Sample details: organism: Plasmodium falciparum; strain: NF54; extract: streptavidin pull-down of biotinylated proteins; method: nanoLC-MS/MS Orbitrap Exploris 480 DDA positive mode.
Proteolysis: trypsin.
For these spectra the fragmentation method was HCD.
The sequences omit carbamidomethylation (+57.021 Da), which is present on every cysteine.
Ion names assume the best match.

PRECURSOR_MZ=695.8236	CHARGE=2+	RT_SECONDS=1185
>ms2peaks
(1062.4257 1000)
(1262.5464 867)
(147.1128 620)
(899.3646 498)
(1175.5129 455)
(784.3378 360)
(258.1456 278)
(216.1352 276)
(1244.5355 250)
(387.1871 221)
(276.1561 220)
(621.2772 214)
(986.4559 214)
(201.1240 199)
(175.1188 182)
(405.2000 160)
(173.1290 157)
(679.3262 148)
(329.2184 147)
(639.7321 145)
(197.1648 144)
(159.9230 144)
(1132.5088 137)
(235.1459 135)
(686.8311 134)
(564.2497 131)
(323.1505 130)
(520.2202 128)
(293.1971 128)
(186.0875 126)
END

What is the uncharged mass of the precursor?
Neutral mass = 2 × (m/z − 1.00728) = 1389.633 Da.

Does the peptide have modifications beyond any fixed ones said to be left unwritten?
The answer is no.

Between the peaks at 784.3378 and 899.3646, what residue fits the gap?
It works out to 115.0268, which fits aspartate (D) (residue mass 115.0269).

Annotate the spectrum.
ion	m/z
y(1)+ +K	147.1128
y(2)+ +E	276.1561
y(3)+ +E	405.2000
y(4)+ +D	520.2202
y(5)+ +T	621.2772
y(6)+ +Y	784.3378
y(7)+ +D	899.3646
y(8)+ +Y	1062.4257
y(9)+ +I	1175.5129
y(10)+ +S	1262.5464
b(2)+ +KS	216.1352
b(3)+ +I	329.2184
b(8)+	986.4559
b(10)+ +EE	1244.5355
y(2)-H2O+	258.1456
y(3)-H2O+	387.1871
SI-CO internal	173.1290
SI internal	201.1240

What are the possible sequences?
#1 KSIYDYTDEEK, 99%

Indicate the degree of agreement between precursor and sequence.
That is an error of +1.9 ppm, since the calculated m/z is 695.8223.

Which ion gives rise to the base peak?
The m/z 1062.4257 peak is y(8)+, meaning the last 8 residues (YDYTDEEK), charge 1+.

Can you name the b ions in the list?
b2, b3, b8 and b10.

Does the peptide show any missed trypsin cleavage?
missed=1; after K1.